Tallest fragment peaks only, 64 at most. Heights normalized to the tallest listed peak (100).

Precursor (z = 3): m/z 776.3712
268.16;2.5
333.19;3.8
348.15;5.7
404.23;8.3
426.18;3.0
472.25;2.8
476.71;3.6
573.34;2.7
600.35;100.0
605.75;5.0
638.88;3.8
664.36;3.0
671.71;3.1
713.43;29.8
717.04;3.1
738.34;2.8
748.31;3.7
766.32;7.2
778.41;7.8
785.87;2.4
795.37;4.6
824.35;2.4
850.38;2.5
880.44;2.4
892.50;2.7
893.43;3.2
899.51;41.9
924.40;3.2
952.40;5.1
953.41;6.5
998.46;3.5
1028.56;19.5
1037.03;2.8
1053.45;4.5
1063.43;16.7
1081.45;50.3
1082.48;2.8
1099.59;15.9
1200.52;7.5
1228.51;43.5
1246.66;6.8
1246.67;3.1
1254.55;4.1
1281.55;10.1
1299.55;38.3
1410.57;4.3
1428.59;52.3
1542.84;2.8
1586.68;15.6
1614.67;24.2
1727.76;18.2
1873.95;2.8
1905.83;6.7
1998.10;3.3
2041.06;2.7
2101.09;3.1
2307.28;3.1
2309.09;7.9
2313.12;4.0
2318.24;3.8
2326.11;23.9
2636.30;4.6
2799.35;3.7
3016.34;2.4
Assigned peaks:
mz,ion
268.16,int(PVA)
333.19,y2
348.15,int(EFA)
404.23,y3
476.71,b7++
600.35,y5
605.75,b9-H2O++
713.43,y6
738.34,a6
748.31,b6-H2O
766.32,b6
899.51,y7
952.40,b7
1028.56,y8
1053.45,a8
1063.43,b8-H2O
1081.45,b8
1082.48,b17-NH3++
1099.59,y9
1200.52,a9
1228.51,b9
1246.66,y10
1281.55,b10-H2O
1299.55,b10
1410.57,b11-H2O
1428.59,b11
1586.68,a12
1614.67,b12
1727.76,b13
Leading candidate: EQHHSFWEFAEWIPVAWK [99%]
Theoretical neutral mass: 2326.0960 Da
Precursor error: -1.8 ppm
Bond coverage: 10 of 17
Order taken from the database: E1-F6, P14-V15, W17-K18

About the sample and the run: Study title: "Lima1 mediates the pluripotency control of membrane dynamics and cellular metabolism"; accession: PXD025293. Sample origin: Mus musculus. Sample details: treatment: proximity-dependent biotinylation of Lima1 interactors; extract: anti-biotin antibody enrichment of biotinylated peptides. The peptides result from digestion with trypsin. The data come from timsTOF Pro. Fragment peaks have been charge-reduced to 1+ wherever their charge could be determined.